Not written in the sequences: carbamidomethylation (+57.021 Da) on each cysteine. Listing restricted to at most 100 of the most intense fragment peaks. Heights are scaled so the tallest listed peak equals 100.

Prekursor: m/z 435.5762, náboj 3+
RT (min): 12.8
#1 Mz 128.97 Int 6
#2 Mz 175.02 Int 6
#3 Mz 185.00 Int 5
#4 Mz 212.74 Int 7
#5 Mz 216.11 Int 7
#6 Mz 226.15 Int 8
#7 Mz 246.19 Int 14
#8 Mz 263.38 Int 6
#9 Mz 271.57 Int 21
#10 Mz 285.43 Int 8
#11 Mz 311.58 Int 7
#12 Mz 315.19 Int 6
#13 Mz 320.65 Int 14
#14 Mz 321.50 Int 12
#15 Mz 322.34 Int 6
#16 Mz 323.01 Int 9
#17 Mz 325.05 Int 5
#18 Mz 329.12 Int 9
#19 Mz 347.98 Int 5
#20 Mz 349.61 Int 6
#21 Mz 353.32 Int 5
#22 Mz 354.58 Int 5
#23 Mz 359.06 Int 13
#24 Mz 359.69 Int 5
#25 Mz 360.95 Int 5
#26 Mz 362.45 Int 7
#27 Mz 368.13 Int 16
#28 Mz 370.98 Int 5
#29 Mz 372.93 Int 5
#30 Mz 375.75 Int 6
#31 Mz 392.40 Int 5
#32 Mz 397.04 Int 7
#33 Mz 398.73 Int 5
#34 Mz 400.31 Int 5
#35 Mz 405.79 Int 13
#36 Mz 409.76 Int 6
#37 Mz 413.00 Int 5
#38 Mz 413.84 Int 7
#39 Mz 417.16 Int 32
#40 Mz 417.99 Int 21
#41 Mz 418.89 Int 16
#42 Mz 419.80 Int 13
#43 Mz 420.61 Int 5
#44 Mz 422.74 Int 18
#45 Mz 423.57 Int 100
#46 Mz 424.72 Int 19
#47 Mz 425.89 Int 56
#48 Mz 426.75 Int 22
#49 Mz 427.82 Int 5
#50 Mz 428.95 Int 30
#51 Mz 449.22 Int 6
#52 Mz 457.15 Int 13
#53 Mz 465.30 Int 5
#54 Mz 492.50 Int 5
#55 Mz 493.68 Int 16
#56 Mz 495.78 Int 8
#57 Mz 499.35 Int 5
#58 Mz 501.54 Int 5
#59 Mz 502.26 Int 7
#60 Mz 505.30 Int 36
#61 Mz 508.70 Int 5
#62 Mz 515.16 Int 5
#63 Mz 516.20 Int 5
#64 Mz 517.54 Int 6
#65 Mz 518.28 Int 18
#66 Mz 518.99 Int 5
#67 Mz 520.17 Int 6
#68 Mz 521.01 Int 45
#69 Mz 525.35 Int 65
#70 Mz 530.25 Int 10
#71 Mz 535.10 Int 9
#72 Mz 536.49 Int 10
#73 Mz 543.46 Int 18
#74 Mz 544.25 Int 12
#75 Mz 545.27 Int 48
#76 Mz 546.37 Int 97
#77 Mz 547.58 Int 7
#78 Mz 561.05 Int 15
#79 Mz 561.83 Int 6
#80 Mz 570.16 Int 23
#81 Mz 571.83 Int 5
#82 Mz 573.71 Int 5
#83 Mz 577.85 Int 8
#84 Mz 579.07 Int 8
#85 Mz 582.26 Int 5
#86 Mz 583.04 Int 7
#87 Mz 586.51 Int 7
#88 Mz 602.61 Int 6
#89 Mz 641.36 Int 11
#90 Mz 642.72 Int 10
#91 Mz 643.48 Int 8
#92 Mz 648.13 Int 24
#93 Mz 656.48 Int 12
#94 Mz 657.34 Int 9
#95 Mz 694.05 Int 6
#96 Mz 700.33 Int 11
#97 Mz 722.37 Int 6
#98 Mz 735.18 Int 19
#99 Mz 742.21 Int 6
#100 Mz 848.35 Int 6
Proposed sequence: SQKIISSEGEVK
ID confidence: almost certain
PTMs: none; Theoretical neutral mass: 1303.6983 Da; Intensity explained: 15%; Bonds covered: 6 of 11; Protein match: Uncharacterized protein (C8U37_10251, A0A2T5IQ53); Protein positions: 2-13; Protein's organism: Trichococcus patagoniensis; Order taken from the database: S1-Q2, K3-I4, E8-E10, V11-K12
Assigned peaks: 128.97 y1-H2O, 285.43 b5++, 329.12 b6++, 368.13 y7++, 457.15 b4, 530.25 b10++, 545.27 y10++, 561.05 y5, 570.16 b5, 648.13 y6, 735.18 y7, 848.35 y8

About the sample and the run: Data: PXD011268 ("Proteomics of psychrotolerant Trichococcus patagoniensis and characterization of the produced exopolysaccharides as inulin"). Species sampled: Trichococcus patagoniensis. Digest: trypsin. Acquired on LTQ Orbitrap with CID. Fragments were measured at unit resolution, so match them within 0.5 m/z.